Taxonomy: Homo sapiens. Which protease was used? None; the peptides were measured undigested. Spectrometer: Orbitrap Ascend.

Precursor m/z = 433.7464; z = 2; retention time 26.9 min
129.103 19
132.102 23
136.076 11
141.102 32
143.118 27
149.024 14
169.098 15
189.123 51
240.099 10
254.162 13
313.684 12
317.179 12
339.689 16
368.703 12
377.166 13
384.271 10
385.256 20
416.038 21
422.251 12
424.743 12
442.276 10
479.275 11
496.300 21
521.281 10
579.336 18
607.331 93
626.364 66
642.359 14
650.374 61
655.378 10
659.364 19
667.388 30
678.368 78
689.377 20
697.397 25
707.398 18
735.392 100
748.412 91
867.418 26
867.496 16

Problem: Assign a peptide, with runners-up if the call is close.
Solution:
1. RPPAGQAGL | 0.99

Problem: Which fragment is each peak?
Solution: b8 = 735.392; b6 = 607.331; b7 = 678.368; a7 = 650.374; y2 = 189.123; y1 = 132.102; a8 = 707.398; a6 = 579.336; b7(2+) = 339.689; b2 = 254.162; parent-18(2+) = 424.743; b4 = 422.251; b5 = 479.275

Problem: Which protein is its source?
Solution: Tastin (TROAP, Q12815), residues 693 to 701.

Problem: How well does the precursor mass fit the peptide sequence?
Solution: m/z (calc) = 433.7458; error = +1.4 ppm.

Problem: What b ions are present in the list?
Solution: b2, b4, b5, b6, b7 and b8.